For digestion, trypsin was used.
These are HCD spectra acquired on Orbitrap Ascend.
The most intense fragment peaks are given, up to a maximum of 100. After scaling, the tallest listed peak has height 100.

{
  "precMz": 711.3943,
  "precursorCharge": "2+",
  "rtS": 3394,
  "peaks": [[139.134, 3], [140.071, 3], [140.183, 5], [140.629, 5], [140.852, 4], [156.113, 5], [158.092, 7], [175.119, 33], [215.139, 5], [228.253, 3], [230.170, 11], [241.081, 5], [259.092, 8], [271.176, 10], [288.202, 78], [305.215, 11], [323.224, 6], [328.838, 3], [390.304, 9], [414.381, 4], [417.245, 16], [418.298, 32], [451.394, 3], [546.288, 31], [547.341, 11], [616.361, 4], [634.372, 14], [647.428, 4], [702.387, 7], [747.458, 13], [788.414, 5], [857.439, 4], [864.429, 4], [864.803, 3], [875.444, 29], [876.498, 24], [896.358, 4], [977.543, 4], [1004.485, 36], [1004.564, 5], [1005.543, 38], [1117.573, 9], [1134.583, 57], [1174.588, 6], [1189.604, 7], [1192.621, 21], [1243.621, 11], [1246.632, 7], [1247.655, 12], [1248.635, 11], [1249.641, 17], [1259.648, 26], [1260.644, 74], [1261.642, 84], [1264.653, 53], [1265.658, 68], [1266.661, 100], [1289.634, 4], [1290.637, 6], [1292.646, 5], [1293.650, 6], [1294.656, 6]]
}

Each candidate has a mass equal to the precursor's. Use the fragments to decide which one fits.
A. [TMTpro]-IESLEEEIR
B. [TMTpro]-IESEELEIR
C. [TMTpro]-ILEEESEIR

A fits best.

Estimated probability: 99%
Peak labels: 158.09 is y1-NH3+, 175.12 is y1+, 241.08 is int. EE-H2O, 259.09 is int. EE, 271.18 is y2-NH3+, 288.20 is y2+, 305.22 is whole tag, 390.30 is a1+, 417.25 is y3+, 418.30 is b1+, 546.29 is y4+, 547.34 is b2+, 616.36 is b3-H2O+, 634.37 is b3+, 702.39 is parent-H2O++, 747.46 is b4+, 788.41 is y6+, 857.44 is y7-H2O+, 875.44 is y7+, 876.50 is b5+, 977.54 is a6+, 1004.49 is y8+, 1005.54 is b6+, 1134.58 is b7+